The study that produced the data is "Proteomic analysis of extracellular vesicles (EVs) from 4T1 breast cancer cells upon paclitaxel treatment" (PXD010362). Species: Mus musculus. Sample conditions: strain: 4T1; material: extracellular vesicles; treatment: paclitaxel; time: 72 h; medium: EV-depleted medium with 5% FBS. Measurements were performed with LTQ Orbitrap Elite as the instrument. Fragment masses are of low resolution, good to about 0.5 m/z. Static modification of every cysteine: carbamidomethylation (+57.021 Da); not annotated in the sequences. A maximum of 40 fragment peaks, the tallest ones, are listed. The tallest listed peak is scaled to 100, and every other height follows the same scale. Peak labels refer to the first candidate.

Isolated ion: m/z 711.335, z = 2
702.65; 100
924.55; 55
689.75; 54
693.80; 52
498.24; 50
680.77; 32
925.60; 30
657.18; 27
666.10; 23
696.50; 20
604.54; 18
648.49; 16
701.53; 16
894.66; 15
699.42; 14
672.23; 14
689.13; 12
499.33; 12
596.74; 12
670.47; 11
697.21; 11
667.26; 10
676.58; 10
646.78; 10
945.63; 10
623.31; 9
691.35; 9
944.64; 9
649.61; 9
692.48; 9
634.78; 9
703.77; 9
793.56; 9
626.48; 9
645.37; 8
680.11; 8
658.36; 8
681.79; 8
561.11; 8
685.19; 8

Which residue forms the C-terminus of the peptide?
R, that is, arginine.

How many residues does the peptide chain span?
It has 11 residues.

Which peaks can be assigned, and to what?
p-H2O^2 702.65; b8 924.55; y3 498.24; b8+i 925.60; y9^2 604.54; y3+i 499.33; y5 670.47; y8^2 561.11

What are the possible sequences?
LTSFFRGDYCR
Certainty: 95%

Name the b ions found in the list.
b8.